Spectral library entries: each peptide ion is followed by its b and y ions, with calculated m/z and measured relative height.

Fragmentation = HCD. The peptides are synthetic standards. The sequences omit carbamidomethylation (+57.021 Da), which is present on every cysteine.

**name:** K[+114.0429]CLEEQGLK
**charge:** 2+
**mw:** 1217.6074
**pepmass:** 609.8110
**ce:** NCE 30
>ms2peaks
[147.1128, 39] y1
[260.1969, 8] y2
[317.2183, 22] y3
[403.1758, 21] b2
[445.2769, 18] y4
[480.2162, 6] b7^2
[516.2599, 11] b3
[574.3195, 20] y5
[703.3621, 51] y6
[774.3451, 13] b5
[816.4462, 100] y7
[902.4036, 10] b6
[959.4251, 15] b7
[976.4768, 73] y8
[1072.5092, 21] b8
END

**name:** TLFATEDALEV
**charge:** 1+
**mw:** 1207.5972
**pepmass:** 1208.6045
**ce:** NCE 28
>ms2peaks
[215.1390, 14] b2
[362.2074, 35] b3
[433.2445, 28] b4
[534.2922, 14] b5
[663.3348, 14] b6
[778.3618, 64] b7
[849.3989, 100] b8
[962.4829, 38] b9
[1091.5255, 23] b10
END

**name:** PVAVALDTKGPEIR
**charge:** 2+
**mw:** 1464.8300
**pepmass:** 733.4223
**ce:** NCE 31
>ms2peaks
[175.1190, 11] y1
[197.1284, 45] b2
[268.1656, 100] b3
[288.2030, 28] y2
[367.2340, 39] b4
[400.7349, 1] y7^2
[438.2711, 32] b5
[458.2484, 2] y8^2
[514.2984, 9] y4
[514.7904, 5] y9^2
[550.3090, 12] y10^2
[551.3552, 10] b6
[571.3198, 41] y5
[599.8431, 16] y11^2
[635.3617, 51] y12^2
[666.3821, 10] b7
[684.8959, 12] y13^2
[699.4148, 15] y6
[767.4298, 3] b8
[800.4625, 34] y7
[895.5247, 4] b9
[915.4894, 39] y8
[952.5462, 2] b10
[1028.5735, 39] y9
[1099.6106, 63] y10
[1178.6416, 4] b12
[1198.6790, 20] y11
[1269.7162, 28] y12
[1291.7256, 1] b13
[1368.7845, 3] y13
END

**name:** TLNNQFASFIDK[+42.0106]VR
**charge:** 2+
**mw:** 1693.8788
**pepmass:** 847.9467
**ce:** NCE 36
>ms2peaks
[175.1190, 27] y1
[215.1390, 24] b2
[274.1874, 8] y2
[329.1819, 7] b3
[443.2249, 10] b4
[444.2929, 59] y3
[559.3198, 28] y4
[571.2834, 5] b5
[672.4039, 25] y5
[819.4723, 31] y6
[906.5043, 74] y7
[977.5414, 100] y8
[1124.6099, 86] y9
[1252.6685, 17] y10
[1366.7114, 15] y11
[1480.7543, 9] y12
END

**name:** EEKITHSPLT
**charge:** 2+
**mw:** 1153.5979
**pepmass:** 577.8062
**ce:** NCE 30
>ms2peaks
[120.0655, 32] y1
[233.1496, 16] y2
[259.0925, 14] b2
[330.2024, 100] y3
[369.6927, 4] b6^2
[387.1874, 6] b3
[413.2087, 14] b7^2
[417.2344, 38] y4
[448.7636, 33] y8^2
[461.7351, 18] b8^2
[500.2715, 43] b4
[513.2849, 18] y9^2
[518.2771, 54] b9^2
[554.2933, 18] y5
[601.3192, 8] b5
[655.3409, 23] y6
[738.3781, 23] b6
[768.4250, 20] y7
[825.4101, 54] b7
[896.5200, 20] y8
[922.4629, 4] b8
[1035.5470, 10] b9
END

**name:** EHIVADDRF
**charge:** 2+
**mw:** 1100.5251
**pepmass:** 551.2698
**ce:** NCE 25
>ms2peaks
[166.0863, 3] y1
[267.1088, 75] b2
[322.1874, 8] y2
[380.1928, 57] b3
[437.2143, 30] y3
[468.7303, 5] b8^2
[479.2613, 13] b4
[486.7485, 25] y8^2
[550.2984, 3] b5
[552.2413, 15] y4
[623.2784, 58] y5
[665.3253, 8] b6
[722.3468, 100] y6
[780.3522, 1] b7
[835.4308, 90] y7
END

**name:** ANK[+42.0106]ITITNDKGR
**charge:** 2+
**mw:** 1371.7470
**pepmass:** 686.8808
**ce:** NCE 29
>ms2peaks
[175.1190, 3] y1
[186.0873, 4] b2
[232.1404, 4] y2
[356.1928, 75] b3
[360.2354, 12] y3
[452.7460, 3] y8^2
[469.2769, 10] b4
[475.2623, 2] y4
[570.3246, 5] b5
[589.3052, 8] y5
[594.3408, 23] y10^2
[651.3622, 7] y11^2
[683.4086, 1] b6
[690.3529, 32] y6
[803.4370, 20] y7
[904.4847, 100] y8
[1017.5687, 41] y9
[1187.6743, 5] y10
END

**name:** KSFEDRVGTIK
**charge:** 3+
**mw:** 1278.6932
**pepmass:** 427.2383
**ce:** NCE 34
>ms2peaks
[147.1128, 95] y1
[216.1343, 5] b2
[260.1969, 19] y2
[337.2214, 8] y6^2
[361.2445, 3] y3
[382.1903, 3] b6^2
[394.7349, 17] y7^2
[418.2660, 12] y4
[459.2562, 11] y8^2
[460.2352, 6] b8^2
[510.7591, 16] b9^2
[517.3344, 6] y5
[532.7904, 42] y9^2
[567.3011, 20] b10^2
[576.3064, 100] y10^2
[607.2722, 5] b5
[673.4355, 9] y6
[763.3734, 5] b6
[788.4625, 19] y7
[917.5051, 50] y8
[919.4632, 11] b8
[1020.5109, 9] b9
[1064.5735, 3] y9
END

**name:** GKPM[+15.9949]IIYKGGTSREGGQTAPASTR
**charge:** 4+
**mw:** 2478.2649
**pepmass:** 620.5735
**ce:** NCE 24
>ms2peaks
[186.1237, 22] b2
[266.1479, 13] y5^2
[531.2885, 26] y5
[626.6561, 9] b18^3
[650.3351, 13] b19^3
[765.3901, 100] y22^3
[766.8742, 22] y16^2
END

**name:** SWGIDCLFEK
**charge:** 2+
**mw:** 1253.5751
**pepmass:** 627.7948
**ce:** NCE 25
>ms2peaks
[147.1128, 4] y1
[274.1186, 53] b2
[276.1554, 3] y2
[331.1401, 15] b3
[423.2238, 5] y3
[444.2242, 3] b4
[536.3079, 1] y4
[559.2511, 2] b5
[584.2788, 8] y9^2
[696.3385, 6] y5
[811.3655, 27] y6
[924.4495, 8] y7
[981.4710, 100] y8
END

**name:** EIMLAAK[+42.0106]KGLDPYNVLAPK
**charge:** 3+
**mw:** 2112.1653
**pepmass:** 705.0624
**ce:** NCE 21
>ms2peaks
[147.1128, 13] y1
[243.1339, 24] b2
[244.1656, 11] y2
[315.2027, 4] y3
[374.1744, 13] b3
[451.2607, 49] y8^2
[487.2585, 6] b4
[508.7742, 18] y9^2
[558.2956, 5] b5
[606.8365, 11] b11^2
[629.3327, 15] b6
[657.8745, 6] y12^2
[742.9272, 22] y13^2
[778.4457, 70] y14^2
[813.9643, 100] y15^2
[870.5063, 53] y16^2
[899.9922, 11] b16^2
[901.5142, 45] y8
[935.5108, 5] b17^2
[936.0266, 92] y17^2
[1016.5411, 21] y9
[1212.6656, 11] b11
END